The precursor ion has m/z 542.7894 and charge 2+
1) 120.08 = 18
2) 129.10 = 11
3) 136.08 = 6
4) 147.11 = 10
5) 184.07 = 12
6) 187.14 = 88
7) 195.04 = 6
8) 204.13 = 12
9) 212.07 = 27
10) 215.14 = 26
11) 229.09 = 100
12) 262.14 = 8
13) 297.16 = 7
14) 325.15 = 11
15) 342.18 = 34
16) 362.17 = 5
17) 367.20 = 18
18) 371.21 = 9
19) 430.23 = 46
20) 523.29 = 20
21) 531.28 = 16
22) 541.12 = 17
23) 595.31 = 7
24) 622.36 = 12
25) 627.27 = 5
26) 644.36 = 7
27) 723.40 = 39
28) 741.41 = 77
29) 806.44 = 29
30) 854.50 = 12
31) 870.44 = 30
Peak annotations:
| m/z | ion |
|---|---|
| 147.11 | y1+ +K |
| 204.13 | y2+ +G |
| 367.20 | y3+ +Y |
| 523.29 | y5+ +GV |
| 622.36 | y6+ +V |
| 723.40 | y7+ +T |
| 870.44 | y8+ +M[+15.9949] |
| 215.14 | b2+ +TL |
| 362.17 | b3+ +M[+15.9949] |
| 129.10 | y1-H2O+ |
| 806.44 | y8-CH4SO+ |
| 187.14 | a2+ |
| 136.08 | Imm-Y |
Proposed peptide: TLM[+15.9949]TVGVYGK
Assignment confidence: confident, 99%
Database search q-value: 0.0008
Protein match: Protein-methionine-sulfoxide reductase catalytic subunit MsrP (msrP, Q8XB74)
Position in protein: 218-227
Neutral mass: 1083.564 Da
Termini: one end was not made by the enzyme
Residues whose order the peaks leave open: T1-L2, G6-V7

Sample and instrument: The specimen is from Escherichia coli. Cleavage enzyme: trypsin. Spectra were acquired on Orbitrap Astral.